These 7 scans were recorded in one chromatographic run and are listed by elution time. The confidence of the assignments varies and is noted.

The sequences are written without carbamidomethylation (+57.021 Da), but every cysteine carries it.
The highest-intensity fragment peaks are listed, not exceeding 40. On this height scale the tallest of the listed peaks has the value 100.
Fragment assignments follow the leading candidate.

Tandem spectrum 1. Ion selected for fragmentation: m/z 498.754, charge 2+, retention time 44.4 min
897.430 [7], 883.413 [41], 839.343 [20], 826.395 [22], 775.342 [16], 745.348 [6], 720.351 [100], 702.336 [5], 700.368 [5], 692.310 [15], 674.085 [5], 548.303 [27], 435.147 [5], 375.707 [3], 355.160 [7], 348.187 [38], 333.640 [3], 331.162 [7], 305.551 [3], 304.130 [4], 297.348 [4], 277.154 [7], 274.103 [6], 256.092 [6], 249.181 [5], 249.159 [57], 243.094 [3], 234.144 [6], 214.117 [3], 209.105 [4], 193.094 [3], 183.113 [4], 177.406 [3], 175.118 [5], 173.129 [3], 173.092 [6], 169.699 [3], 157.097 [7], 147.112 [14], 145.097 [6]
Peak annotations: y1 147.112; y2 234.144; y3 348.187; y5 548.303; y7 720.351; y8 883.413; b2 277.154; y3-NH3 331.162; y7-H2O 702.336; b7-H2O 745.348; a2 249.159; internal VN 214.117; internal GDT-H2O 256.092; internal GDT 274.103
Best hit: IYGDTVNSK [secure, 99%]
Protein: Organic solvent tolerance protein (B9G79_08590, A0A1Z3N859)
Location: 520-528
Precursor neutral mass: 995.493 Da

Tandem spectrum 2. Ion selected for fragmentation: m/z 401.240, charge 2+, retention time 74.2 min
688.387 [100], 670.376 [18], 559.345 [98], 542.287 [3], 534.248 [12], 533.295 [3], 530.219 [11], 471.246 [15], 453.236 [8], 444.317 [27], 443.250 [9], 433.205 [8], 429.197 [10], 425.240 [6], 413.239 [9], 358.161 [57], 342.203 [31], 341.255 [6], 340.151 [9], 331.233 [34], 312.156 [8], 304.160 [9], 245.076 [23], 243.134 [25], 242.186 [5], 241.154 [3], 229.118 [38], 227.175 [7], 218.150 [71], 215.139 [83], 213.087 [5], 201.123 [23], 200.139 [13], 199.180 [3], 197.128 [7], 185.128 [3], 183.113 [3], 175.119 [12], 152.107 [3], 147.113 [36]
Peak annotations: y1 147.113; y2 218.150; y3 331.233; y4 444.317; y5 559.345; y6 688.387; b2 243.134; b3 358.161; b4 471.246; y2-H2O 200.139; y2-NH3 201.123; y6-H2O 670.376; b3-H2O 340.151; b4-H2O 453.236; a2 215.139; a4 443.250; internal LA 185.128; internal LL-CO 199.180; internal LL 227.175; internal DL 229.118; internal ED 245.076; internal DLL 342.203; internal DLLA 413.239
Best hit: LEDLLAK [secure, 99%]
Precursor neutral mass: 800.465 Da

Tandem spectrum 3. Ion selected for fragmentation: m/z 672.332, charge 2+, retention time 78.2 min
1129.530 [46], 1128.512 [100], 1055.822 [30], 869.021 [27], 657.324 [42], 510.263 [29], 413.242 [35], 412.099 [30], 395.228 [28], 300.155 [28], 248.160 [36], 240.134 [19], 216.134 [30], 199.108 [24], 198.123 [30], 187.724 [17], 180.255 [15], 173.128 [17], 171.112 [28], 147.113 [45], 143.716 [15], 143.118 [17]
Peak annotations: y1 147.113; y2 248.160; y3 395.228; y5 657.324; y9 1128.512; b2 216.134; b2-H2O 198.123; b2-NH3 199.108
Best hit: SKEENVFDFTK [probable, 90%]
Precursor neutral mass: 1342.649 Da

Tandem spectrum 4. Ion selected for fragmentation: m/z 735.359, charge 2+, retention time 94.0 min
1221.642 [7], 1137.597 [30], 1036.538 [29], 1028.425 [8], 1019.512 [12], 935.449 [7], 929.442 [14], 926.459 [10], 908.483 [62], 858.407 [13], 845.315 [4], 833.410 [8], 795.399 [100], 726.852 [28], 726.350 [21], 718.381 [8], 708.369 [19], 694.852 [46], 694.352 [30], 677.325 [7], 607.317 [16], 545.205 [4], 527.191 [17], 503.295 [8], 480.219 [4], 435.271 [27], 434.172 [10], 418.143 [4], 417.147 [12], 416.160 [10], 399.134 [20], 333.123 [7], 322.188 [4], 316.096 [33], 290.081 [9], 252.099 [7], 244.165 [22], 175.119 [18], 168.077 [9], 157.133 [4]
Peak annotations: y1 175.119; y2 322.188; y3 435.271; y5 607.317; y6 708.369; y7 795.399; y8 908.483; y9 1036.538; y10 1137.597; b3 333.123; b4 434.172; y9-NH3 1019.512; b2-H2O 168.077; b3-NH3 316.096; b4-H2O 416.160; b4-NH3 417.147; b5-NH3 545.205; precursor-H2O²⁺ 726.350; precursor-H2O²⁺ isotope 726.852
Best hit: QGM[Oxidation]TQISTGDLFR [secure, 99%]
Protein: Adenylate kinase (adk, P61115)
Location: 24-36
Precursor neutral mass: 1468.703 Da

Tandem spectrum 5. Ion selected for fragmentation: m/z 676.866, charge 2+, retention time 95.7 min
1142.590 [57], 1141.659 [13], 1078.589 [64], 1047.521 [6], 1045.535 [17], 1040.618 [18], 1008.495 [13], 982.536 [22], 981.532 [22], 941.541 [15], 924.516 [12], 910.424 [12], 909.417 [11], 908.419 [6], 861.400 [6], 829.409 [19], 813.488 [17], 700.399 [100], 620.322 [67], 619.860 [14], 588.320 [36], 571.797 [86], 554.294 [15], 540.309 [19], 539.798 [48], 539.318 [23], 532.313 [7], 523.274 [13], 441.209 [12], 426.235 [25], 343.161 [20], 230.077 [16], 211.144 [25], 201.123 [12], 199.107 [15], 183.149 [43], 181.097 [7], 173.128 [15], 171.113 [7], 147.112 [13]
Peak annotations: y9 1045.535; y9²⁺ 523.274; y10 1142.590; y10²⁺ 571.797; y11²⁺ 620.322; b2 211.144; y9-CH4SO 981.532; y10-CH4SO 1078.589; y10-CH4SO²⁺ 539.798; y11-CH4SO²⁺ 588.320; a2 183.149; y9-CH4SO isotope 982.536
Best hit: IPPPEM[Oxidation]LVEGVR [probable, 90%]
Protein: DoxD-like family protein (doxD, Q6MPS7)
Location: 53-64
Precursor neutral mass: 1351.717 Da
Likely interfering peptide: IPTVQIPASGQLK (2+), giving y1 147.112; b5 539.318; y7 700.399; y8 813.488; y9 941.541; y11 1141.659

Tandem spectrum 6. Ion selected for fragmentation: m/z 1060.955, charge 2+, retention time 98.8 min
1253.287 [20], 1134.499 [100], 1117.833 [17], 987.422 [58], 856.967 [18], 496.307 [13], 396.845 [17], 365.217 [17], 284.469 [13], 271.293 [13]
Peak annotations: y3 365.217; y9 1134.499; b9 987.422
Best hit: FDDGSTHNIPGCYYEFAK [uncertain, 50%]; alternatively FDDGSTHNLPGCYYEFAK [outside chance, 5%]
I/L variants: identical fragment masses.
Precursor neutral mass: 2119.895 Da

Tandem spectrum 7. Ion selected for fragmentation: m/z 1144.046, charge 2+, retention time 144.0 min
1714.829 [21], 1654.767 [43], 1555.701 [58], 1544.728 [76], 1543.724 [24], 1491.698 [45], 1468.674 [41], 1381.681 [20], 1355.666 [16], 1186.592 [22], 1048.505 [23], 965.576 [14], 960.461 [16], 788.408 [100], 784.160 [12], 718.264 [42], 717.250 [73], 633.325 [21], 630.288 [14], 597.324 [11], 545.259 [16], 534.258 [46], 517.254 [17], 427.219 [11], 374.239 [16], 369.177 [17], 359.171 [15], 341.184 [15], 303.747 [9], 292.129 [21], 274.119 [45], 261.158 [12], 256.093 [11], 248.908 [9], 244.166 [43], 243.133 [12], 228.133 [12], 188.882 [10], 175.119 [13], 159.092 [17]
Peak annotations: y2 261.158; y3 374.239; y12 1468.674; y14 1654.767; b3 292.129; b5 534.258; b6 633.325; b14 1555.701; y10-CH4SO 1186.592; y13-CH4SO 1491.698; b3-H2O 274.119
Best hit: GSFLEVVSSMLM[Oxidation]EEQTELNK [favoured, 65%]; alternatively GSFLEVVSSM[Oxidation]LMEEQTELNK [outside chance, 25%]
Too few site-determining ions to place the modification firmly.
Protein: Transcriptional regulator (B9G79_03850, A0A1Z3N5J7)
Location: 220-239
Precursor neutral mass: 2286.077 Da

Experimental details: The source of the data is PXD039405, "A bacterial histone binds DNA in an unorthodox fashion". The sample: organism: Bdellovibrio bacteriovorus; material: cells; extract: whole cell extract; method: Q Exactive, HCD, 120 min gradient. The proteins had been digested by trypsin. Fragmentation | HCD.